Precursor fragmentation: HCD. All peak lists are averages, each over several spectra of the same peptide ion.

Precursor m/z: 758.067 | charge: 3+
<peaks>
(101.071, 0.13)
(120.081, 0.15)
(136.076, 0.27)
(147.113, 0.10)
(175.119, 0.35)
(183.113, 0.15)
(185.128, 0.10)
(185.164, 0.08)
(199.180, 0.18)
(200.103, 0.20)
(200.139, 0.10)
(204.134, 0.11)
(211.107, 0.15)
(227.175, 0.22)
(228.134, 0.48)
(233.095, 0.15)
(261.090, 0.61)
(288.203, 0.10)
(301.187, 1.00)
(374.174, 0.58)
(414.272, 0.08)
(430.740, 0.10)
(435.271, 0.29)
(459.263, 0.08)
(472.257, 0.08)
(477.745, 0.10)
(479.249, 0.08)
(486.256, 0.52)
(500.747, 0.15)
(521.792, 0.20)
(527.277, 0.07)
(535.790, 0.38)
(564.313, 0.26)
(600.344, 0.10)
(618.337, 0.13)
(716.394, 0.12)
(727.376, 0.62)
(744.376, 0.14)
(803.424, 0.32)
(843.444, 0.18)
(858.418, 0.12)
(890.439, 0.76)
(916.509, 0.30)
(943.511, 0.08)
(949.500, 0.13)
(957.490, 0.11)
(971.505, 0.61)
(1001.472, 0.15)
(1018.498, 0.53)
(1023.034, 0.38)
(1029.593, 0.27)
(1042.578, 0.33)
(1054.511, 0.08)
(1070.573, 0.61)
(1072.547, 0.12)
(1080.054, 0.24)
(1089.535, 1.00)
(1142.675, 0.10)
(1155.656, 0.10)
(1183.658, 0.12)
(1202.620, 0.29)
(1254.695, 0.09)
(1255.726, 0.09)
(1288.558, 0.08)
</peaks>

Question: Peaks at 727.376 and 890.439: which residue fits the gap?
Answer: Here the gap is 163.063, a match for tyrosine (Y) with its residue mass of 163.063.

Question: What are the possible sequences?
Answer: INFSRPAGQVIAQYYEFLR - 99%

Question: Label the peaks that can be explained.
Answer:
m/z 101.071: Imm-Q
m/z 120.081: Imm-F
m/z 136.076: Imm-Y
m/z 175.119: y(1)
m/z 185.128: IA internal
m/z 200.103: AQ internal
m/z 200.139: a(2)
m/z 211.107: b(2)-17
m/z 228.134: b(2)
m/z 288.203: y(2)
m/z 435.271: y(3)
m/z 477.745: b(9)-17^2
m/z 486.256: b(9)^2
m/z 500.747: y(7)-18^2
m/z 527.277: b(10)-17^2
m/z 535.790: b(10)^2
m/z 564.313: y(4)
m/z 618.337: b(5)
m/z 727.376: y(5)
m/z 843.444: b(8)
m/z 890.439: y(6)
m/z 943.511: a(9)
m/z 949.500: y(16)^2
m/z 971.505: b(9)
m/z 1001.472: y(7)-17
m/z 1018.498: y(7)
m/z 1023.034: y(17)^2
m/z 1042.578: a(10)
m/z 1070.573: b(10)
m/z 1080.054: y(18)^2
m/z 1089.535: y(8)
m/z 1155.656: a(11)
m/z 1183.658: b(11)
m/z 1202.620: y(9)
m/z 1254.695: b(12)

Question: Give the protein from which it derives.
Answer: Glutamate decarboxylase alpha (gadA, P69908), residues 315 to 333 (not unique: other genes encoding it, 1).

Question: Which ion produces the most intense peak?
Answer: m/z: 1089.535 | Ion: y(8) | Description: the last 8 residues (AQYYEFLR), charge 1+

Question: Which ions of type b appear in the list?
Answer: b2, b5, b8, b9, b10, b11 and b12.